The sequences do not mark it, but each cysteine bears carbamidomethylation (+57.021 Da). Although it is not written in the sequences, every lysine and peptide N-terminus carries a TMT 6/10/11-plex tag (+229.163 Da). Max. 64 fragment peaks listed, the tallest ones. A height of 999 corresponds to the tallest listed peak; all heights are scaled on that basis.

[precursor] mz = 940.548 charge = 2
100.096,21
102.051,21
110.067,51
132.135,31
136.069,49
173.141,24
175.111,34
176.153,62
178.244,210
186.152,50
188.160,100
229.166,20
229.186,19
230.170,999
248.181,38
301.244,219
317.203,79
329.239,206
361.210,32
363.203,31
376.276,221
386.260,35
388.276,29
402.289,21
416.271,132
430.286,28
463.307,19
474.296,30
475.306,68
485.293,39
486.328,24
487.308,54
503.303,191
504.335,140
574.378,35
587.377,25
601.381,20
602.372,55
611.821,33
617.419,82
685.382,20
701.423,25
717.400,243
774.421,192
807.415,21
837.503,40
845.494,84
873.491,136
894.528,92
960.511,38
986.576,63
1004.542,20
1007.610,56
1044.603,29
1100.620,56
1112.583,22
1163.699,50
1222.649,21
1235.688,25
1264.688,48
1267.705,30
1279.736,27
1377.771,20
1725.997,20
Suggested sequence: VSSVDGVLGGYIQK, confident
Mods: only the fixed ones
Elemental formula: C79[13C]8H144N18[15N]2O25
Monoisotopic mass: 1879.0821 Da
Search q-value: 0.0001
Protein match: Retinoblastoma-associated protein (RB1, P06400)
Protein positions: 81-94
Protein's organism: Homo sapiens
Observed mass: 1879.081 Da
Residues the ladder does not order: none
Peak identities: cleaved tag at 230.170 | a1 at 301.244 | b1 at 329.239 | y1 at 376.276 | a2 at 388.276 | b2 at 416.271 | a3 at 475.306 | b3-H2O at 485.293 | y2-H2O at 486.328 | y2-NH3 at 487.308 | b3 at 503.303 | y2 at 504.335 | a4 at 574.378 | b4 at 602.372 | y3 at 617.419 | b5 at 717.400 | b6 at 774.421 | y5 at 837.503 | a7 at 845.494 | b7 at 873.491 | y6 at 894.528 | b8 at 986.576 | y7 at 1007.610 | b10 at 1100.620 | y9 at 1163.699

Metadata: Taxon: Homo sapiens. Sample conditions: material: secretome (cell culture supernatant). Protease for the digest: trypsin. The mass spectrometer used for acquisition was Q Exactive.